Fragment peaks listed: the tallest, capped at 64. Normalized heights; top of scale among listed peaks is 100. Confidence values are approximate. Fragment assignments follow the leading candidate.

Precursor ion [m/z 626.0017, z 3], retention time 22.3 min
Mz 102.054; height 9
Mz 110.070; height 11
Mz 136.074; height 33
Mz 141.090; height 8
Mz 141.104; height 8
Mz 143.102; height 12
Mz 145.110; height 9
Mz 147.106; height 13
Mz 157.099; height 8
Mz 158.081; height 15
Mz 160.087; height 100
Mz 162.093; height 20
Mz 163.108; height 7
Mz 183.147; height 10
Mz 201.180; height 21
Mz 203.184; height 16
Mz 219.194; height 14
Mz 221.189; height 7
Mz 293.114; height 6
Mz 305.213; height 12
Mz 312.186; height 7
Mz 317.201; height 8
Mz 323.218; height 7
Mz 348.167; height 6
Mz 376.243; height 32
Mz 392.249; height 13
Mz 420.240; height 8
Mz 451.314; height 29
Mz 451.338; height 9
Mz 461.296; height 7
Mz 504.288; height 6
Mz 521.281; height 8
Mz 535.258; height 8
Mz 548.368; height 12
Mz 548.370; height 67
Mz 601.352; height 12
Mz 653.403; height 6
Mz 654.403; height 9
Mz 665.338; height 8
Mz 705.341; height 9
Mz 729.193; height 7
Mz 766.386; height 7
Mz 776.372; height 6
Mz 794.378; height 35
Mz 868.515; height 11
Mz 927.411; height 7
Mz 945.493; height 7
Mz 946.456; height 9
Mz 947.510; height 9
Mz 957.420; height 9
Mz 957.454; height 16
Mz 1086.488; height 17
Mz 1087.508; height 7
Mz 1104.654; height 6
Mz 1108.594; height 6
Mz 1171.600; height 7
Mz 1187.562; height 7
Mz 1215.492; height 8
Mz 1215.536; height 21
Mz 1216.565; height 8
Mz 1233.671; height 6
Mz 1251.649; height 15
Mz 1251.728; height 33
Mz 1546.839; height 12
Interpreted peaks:
451.31 → y1 +K(itraq8)
548.37 → y2 +P
392.25 → b1 +(itraq8)-S
521.28 → b2 +E
665.34 → b4 +GS
794.38 → b5 +E
957.45 → b6 +Y
1086.49 → b7 +E
1215.54 → b8 +E
776.37 → b5-18
766.39 → a5
102.05 → immonium E
136.07 → immonium Y
305.21 → cleaved tag
Candidates: {"(itraq8)-SEGSEYEEIPK(itraq8)": "85%", "(itraq8)-SEGSEYEELPK(itraq8)": "5%"}
Leucine and isoleucine cannot be told apart here.
Calculated monoisotopic mass: 1874.9723 Da
Precursor mass error: +5.8 ppm
Intensity explained: 32%
Cleavages seen: 9 of 10
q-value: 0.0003
Neutral mass: 1874.983 Da
Order taken from the database: G3-S4

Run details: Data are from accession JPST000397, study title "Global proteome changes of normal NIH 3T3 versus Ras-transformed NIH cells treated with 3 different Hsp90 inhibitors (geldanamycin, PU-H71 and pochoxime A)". Species sampled: Mus musculus. Sample conditions: material: cultured fibroblast cells; time: 24 h treatment; medium: DMEM with 10% fetal bovine serum; mixed in run: normal NIH-3T3 and Ras-transformed NIH-3T3 cells treated with vehicle (DMSO), geldanamycin, PU-H71 or pochoxime A. Enzyme used for proteolysis: trypsin. Data acquired on TripleTOF 5600.